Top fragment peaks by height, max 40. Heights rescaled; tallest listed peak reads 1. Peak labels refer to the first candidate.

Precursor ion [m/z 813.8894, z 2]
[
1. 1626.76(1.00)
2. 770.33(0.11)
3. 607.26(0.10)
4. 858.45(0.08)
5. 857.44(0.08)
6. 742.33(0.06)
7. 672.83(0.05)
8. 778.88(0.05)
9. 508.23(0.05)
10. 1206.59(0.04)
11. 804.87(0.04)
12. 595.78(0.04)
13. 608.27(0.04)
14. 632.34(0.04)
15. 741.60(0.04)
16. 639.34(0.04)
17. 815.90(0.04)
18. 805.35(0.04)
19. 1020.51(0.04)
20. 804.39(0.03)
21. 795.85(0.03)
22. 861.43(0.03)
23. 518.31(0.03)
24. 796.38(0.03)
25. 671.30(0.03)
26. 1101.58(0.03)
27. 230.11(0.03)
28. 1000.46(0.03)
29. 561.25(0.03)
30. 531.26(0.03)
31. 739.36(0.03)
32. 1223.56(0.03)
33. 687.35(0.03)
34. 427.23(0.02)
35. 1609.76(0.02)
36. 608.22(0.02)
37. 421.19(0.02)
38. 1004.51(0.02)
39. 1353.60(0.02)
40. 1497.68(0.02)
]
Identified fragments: y5 (632.34); y7 +PQ (857.44); y8 +Y (1020.51); y9 +W (1206.59); b4 (421.19); b5 +W (607.26); b6 +Y (770.33); b10 (1223.56); a6 (742.33); precursor-H2O++ (804.87); precursor (1626.76); y7 M+1 (858.45)
Peptide: APDHWYPQDLQTR [good]
Elemental formula: C73H103N21O22
Precursor mass error: +3.4 ppm
Explained intensity: 64%
Order not shown by the fragments: A1-H4, P7-Q8, D9-L10, Q11-R13

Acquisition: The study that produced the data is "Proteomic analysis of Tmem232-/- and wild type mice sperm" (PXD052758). The sample originates from Mus musculus. Conditions of this sample: material: sperm from caudal epididymis; time: 8 weeks old; multiplexed genotypes: Tmem232 knockout and wild type. Proteins were proteolysed with trypsin. Acquired on timsTOF Pro. Fragments with a clear isotope pattern were recalculated as singly charged ions.